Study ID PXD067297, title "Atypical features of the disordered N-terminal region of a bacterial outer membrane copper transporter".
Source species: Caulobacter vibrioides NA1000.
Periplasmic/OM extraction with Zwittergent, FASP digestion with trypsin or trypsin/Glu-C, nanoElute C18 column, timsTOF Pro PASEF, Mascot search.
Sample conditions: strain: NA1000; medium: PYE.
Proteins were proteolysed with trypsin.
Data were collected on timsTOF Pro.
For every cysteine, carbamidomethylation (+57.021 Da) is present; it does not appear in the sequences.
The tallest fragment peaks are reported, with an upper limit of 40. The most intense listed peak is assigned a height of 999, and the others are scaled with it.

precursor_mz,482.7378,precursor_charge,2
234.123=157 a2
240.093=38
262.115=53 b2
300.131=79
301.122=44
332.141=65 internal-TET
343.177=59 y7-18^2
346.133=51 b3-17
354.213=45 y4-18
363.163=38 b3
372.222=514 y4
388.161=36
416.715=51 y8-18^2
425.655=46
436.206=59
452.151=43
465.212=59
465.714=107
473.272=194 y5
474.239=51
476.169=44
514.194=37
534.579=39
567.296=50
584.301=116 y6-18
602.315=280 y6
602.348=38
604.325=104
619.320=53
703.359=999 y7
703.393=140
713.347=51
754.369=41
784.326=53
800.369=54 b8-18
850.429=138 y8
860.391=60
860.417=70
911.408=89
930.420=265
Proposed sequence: NFTETPAGK, 99%
Chemical formula: C42H65N11O15
Monoisotopic mass: 963.4662 Da
Error: -5.3 ppm
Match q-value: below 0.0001
Source protein: MviM-like NAD-dependent oxidoreductase (CCNA_02094, A0A0H3CB32)
Location: 253-261
Organism: Caulobacter vibrioides
Measured neutral mass: 963.461 Da
Cleavage: one end was not made by the enzyme